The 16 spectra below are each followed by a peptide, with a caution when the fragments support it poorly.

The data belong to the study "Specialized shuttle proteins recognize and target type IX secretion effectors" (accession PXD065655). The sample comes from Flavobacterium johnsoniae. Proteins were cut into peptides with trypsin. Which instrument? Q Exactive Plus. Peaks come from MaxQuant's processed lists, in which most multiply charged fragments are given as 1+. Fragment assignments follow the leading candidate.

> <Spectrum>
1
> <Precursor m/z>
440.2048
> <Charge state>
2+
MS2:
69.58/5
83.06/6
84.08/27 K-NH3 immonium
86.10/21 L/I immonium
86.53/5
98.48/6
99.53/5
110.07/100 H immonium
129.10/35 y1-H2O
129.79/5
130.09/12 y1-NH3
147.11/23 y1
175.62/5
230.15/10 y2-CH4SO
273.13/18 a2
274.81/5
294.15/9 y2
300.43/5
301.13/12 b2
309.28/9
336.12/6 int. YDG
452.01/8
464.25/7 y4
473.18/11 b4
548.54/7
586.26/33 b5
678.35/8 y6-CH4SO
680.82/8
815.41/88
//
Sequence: HYDGLM[+15.9949]K
Confidence: 99%
Alternatives: none in contention

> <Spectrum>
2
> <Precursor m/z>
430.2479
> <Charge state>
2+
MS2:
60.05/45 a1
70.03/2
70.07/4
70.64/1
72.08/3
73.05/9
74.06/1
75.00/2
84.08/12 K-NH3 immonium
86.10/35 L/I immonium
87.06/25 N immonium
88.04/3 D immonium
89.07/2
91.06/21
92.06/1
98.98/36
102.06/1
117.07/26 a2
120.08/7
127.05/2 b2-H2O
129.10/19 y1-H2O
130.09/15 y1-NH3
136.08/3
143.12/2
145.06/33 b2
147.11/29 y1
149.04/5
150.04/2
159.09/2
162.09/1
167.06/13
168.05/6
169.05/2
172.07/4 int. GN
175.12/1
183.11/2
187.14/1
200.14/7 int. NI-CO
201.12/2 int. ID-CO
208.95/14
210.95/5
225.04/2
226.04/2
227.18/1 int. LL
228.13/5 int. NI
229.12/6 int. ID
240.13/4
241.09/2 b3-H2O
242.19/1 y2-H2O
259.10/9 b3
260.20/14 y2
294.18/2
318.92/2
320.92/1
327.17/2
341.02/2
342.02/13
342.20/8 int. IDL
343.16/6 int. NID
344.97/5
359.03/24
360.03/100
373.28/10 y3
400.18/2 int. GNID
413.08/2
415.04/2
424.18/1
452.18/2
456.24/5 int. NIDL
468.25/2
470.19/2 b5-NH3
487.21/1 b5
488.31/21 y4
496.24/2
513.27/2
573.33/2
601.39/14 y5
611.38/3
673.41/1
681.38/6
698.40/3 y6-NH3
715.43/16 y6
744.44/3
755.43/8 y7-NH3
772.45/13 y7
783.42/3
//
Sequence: SGNIDLLK
Confidence: 99%
Alternatives: none in contention

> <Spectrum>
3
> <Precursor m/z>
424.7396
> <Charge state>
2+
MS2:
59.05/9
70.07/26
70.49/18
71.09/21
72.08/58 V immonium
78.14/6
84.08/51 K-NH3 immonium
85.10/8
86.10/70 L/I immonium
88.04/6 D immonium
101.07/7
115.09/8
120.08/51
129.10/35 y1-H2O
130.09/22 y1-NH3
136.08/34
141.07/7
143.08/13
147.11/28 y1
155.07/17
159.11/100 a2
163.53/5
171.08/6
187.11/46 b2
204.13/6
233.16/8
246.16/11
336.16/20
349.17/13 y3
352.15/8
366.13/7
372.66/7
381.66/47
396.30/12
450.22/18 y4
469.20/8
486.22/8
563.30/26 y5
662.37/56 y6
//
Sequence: SVVLTSDK
Confidence: 99%
Alternatives: none in contention

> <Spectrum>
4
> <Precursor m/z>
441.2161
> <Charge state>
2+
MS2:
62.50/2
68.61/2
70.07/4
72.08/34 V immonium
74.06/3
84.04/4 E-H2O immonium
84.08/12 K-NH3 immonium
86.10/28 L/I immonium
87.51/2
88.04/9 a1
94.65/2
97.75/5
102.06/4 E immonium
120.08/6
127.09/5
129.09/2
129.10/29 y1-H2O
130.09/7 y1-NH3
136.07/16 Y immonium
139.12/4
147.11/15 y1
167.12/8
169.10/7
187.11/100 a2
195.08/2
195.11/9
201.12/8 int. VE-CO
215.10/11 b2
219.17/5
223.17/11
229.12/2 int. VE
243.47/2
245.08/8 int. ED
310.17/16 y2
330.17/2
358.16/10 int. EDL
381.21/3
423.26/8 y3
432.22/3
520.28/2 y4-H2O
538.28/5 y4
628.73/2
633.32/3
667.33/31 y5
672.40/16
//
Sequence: DVEDLYK
Confidence: 99%
Alternatives: none in contention

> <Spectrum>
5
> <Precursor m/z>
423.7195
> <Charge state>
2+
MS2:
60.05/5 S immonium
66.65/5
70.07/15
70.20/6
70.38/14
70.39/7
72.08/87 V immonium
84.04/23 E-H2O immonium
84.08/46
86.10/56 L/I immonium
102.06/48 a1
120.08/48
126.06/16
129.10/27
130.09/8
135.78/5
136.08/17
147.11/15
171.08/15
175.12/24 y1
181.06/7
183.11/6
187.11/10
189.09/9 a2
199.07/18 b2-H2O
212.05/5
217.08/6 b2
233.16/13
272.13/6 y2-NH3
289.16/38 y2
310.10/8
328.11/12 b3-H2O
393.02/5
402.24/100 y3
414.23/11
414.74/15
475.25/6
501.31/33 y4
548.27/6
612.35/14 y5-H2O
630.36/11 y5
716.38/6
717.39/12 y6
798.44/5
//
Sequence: ESEVLNR
Confidence: 99%
Alternatives: none in contention

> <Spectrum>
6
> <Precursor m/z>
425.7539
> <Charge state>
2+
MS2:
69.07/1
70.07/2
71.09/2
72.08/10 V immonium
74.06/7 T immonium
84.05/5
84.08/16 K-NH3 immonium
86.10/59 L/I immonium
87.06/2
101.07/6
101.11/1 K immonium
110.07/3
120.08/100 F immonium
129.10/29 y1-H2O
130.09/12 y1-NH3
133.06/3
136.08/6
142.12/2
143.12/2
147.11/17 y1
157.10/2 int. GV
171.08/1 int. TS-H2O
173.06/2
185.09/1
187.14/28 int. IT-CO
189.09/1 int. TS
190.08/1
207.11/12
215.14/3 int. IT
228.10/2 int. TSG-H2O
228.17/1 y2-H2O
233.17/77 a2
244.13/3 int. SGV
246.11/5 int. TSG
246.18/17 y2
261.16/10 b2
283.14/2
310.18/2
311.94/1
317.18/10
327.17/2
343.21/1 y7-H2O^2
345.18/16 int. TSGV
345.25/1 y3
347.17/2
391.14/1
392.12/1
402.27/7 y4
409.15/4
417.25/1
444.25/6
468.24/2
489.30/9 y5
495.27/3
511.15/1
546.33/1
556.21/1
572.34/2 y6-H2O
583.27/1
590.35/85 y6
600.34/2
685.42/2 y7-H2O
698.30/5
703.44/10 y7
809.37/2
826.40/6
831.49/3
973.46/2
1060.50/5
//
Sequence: FITSGVVK
Confidence: 99%
Alternatives: none in contention

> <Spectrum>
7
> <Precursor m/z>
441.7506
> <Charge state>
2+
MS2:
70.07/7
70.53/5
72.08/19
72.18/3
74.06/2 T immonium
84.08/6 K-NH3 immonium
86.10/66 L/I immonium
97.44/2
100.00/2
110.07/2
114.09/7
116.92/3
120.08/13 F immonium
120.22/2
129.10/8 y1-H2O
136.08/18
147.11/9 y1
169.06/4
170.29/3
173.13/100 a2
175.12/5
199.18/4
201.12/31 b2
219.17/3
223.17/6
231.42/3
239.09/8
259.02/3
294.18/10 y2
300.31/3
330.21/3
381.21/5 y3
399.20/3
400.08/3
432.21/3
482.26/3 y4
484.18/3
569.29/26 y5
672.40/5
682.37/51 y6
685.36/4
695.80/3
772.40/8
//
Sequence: SLLSTSFK
Confidence: 99%
Alternatives: none in contention

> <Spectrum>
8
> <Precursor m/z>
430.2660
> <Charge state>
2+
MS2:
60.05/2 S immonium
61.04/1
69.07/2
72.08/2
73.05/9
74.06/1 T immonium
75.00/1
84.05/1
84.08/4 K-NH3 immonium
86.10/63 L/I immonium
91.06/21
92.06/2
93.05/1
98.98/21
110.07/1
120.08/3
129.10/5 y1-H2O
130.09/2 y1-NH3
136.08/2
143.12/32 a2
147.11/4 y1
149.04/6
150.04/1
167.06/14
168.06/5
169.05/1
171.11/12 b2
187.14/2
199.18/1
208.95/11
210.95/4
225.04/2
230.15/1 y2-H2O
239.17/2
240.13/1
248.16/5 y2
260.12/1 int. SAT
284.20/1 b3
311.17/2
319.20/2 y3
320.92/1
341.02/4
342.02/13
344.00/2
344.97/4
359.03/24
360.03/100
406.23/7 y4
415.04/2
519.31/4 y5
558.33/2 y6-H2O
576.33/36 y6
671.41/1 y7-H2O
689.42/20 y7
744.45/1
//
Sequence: GLIGLSATK
Confidence: 99%
Alternatives: none in contention

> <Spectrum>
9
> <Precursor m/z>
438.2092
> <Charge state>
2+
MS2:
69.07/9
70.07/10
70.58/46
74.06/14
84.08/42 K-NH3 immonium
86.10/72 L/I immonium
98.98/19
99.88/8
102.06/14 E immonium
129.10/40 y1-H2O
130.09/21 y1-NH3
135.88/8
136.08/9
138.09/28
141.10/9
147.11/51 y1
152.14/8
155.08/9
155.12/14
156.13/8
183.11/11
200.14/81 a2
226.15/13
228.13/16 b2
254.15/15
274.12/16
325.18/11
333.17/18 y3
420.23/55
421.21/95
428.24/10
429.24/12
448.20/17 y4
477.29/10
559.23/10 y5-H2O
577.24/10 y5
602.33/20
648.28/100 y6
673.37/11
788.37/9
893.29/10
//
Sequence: NLAEDGEK
Confidence: 99%
Alternatives: none in contention

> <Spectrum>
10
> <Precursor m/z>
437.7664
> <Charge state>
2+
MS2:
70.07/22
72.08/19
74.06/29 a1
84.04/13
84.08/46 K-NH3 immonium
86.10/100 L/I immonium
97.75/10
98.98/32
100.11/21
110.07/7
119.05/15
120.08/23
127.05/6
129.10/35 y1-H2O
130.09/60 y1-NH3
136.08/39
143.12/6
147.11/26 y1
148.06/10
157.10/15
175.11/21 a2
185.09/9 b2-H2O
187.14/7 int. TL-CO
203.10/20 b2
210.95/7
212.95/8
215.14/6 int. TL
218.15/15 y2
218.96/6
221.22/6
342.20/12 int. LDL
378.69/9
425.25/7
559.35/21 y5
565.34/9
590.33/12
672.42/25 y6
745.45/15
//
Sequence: TTLDLIAK
Confidence: 95%
Alternatives: none in contention

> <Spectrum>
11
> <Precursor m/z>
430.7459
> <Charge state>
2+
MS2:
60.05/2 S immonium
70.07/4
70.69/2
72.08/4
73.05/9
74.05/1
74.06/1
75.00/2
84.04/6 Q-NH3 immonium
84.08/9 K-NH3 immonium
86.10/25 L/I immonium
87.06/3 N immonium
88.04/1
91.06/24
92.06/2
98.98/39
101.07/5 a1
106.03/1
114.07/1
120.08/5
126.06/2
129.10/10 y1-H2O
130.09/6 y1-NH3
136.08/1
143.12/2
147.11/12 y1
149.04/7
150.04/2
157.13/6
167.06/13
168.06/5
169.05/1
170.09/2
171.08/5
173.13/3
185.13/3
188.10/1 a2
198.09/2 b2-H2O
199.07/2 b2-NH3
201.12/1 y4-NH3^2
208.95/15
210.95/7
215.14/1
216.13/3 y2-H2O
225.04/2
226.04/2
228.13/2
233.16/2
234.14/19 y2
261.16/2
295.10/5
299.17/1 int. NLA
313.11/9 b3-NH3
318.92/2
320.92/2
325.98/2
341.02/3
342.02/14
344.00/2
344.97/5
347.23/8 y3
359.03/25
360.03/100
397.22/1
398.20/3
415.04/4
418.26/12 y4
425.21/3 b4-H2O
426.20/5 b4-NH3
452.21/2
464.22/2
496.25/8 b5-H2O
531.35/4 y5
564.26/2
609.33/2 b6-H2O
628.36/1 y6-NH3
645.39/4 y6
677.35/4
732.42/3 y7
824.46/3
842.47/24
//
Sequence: QSNLALSK
Confidence: 99%
Alternatives: none in contention

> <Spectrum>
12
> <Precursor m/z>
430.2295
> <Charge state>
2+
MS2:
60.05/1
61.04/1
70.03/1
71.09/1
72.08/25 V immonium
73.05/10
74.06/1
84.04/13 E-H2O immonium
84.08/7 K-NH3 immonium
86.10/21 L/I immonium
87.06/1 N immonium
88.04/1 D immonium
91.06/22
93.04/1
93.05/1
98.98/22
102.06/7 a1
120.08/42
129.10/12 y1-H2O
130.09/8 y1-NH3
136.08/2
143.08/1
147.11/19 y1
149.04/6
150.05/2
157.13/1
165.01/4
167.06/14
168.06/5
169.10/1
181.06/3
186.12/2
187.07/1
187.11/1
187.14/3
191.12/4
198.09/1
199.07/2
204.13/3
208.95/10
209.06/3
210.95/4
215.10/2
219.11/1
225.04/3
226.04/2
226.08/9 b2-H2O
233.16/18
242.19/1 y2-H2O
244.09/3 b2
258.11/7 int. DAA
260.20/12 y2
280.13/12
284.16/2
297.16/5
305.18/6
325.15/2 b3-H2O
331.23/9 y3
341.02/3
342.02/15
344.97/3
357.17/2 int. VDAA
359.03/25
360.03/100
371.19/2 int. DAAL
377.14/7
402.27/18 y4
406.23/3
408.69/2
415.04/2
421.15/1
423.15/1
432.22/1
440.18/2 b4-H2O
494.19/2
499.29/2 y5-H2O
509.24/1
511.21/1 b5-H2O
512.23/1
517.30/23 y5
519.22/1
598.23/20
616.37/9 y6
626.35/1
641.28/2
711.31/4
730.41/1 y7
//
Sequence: ENVDAALK
Confidence: 99%
Alternatives: none in contention

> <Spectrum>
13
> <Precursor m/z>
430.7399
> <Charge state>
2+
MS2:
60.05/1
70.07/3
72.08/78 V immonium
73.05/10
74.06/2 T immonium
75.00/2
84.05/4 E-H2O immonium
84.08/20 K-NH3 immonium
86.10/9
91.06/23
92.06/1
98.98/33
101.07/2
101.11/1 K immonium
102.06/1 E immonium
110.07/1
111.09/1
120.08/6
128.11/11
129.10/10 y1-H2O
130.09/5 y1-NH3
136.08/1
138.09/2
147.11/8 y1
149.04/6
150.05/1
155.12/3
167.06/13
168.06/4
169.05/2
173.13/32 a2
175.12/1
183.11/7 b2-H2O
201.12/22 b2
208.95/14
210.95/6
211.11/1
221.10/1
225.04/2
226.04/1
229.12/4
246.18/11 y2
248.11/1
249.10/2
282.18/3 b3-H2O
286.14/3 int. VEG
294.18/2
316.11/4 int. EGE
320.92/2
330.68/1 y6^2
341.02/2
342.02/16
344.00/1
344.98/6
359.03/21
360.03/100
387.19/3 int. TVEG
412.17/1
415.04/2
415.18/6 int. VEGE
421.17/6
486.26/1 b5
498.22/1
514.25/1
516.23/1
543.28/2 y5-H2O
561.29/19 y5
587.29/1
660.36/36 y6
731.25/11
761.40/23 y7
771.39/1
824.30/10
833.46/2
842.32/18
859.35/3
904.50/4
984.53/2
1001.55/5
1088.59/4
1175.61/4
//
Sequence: VTVEGEVK
Confidence: 95%
Alternatives: none in contention

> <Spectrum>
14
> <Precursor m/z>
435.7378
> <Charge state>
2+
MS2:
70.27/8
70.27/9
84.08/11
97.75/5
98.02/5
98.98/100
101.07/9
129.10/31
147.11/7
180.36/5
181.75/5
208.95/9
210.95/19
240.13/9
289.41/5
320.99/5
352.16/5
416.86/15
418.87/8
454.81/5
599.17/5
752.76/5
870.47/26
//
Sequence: unidentified

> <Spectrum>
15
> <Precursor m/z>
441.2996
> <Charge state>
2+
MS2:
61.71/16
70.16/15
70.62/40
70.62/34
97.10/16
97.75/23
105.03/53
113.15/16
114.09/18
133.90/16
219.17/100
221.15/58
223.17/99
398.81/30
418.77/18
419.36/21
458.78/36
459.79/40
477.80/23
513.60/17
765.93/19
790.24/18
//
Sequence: no peptide assigned

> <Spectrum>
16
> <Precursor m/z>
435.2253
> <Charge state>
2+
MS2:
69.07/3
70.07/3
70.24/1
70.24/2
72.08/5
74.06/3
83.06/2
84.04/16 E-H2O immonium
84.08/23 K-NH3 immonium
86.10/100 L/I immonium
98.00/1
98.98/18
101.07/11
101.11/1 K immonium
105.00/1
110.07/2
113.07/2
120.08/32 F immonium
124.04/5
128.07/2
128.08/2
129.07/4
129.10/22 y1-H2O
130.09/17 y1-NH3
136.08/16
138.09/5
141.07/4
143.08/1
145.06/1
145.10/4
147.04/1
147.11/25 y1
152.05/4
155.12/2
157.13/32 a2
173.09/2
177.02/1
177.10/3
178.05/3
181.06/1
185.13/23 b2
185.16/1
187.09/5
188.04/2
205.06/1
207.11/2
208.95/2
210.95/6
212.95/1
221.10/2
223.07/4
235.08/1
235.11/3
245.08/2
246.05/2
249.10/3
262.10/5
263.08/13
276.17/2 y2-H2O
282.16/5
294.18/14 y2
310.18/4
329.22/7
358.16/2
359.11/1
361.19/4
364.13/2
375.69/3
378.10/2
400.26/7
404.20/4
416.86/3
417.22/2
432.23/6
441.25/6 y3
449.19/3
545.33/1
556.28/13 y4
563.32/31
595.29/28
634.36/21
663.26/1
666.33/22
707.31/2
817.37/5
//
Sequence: LAEDFFK
Confidence: 75%
Alternatives: none in contention